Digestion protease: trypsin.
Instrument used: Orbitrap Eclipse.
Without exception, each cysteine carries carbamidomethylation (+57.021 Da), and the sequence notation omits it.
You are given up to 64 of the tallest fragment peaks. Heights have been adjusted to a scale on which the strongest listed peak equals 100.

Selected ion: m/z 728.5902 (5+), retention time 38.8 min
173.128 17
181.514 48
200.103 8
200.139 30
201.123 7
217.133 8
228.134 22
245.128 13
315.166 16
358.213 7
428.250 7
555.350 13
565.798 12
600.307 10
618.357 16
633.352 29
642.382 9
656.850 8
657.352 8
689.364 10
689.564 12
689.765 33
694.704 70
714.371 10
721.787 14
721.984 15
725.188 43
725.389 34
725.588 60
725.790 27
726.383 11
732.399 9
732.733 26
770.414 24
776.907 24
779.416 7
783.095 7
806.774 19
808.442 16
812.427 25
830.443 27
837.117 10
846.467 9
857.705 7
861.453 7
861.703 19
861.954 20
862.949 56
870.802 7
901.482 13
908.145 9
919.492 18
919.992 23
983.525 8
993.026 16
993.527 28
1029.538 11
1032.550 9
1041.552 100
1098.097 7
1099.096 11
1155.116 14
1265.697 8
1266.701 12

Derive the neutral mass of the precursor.
3637.915 Da, i.e. (m/z − 1.00728) × 5.

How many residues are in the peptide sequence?
Peptide length = 34 residues.

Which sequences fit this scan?
AKIELSGMAQTSINLPFITATADGPKHIDTQLTR
Match confidence: high

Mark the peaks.
1041.552 is y19++; 694.704 is y19+++; 725.588 is precursor-NH3^5 M+2; 862.949 is y16++; 725.188 is precursor-NH3^5; 725.389 is precursor-NH3^5 M+1; 200.139 is b2+; 633.352 is y11++; 993.527 is y18++ M+1; 830.443 is b8+; 725.790 is precursor-NH3^5 M+3; 812.427 is y15++; 776.907 is y14++; 770.414 is y21+++; 919.992 is y17++ M+1; 228.134 is int. IN; 919.492 is y17++; 173.128 is int. LS-CO; 315.166 is int. SIN; 618.357 is y5+; 993.026 is y18++; 1155.116 is y21++; 245.128 is int. PF; 901.482 is b9+; 555.350 is b5+; 565.798 is b11++; 1266.701 is y11+ M+1; 1029.538 is b10+; 726.383 is y13++; 837.117 is y23+++; 600.307 is b12-H2O++; 714.371 is b14-NH3++; 1032.550 is y19-H2O++; 846.467 is y7+; 732.399 is y20+++; 642.382 is b6+; 217.133 is int. PF-CO; 1265.697 is y11+; 657.352 is b13-H2O++ M+1; 656.850 is b13-H2O++; 200.103 is int. AQ; 983.525 is y8+; 870.802 is y24+++; 201.123 is int. LS; 779.416 is b15++; 428.250 is int. SINL; 358.213 is int. LPF; 1098.097 is y20++

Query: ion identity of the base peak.
The ion observed at m/z 1041.552 is y19++. It represents the last 19 residues (PFITATADGPKHIDTQLTR), charge 2+.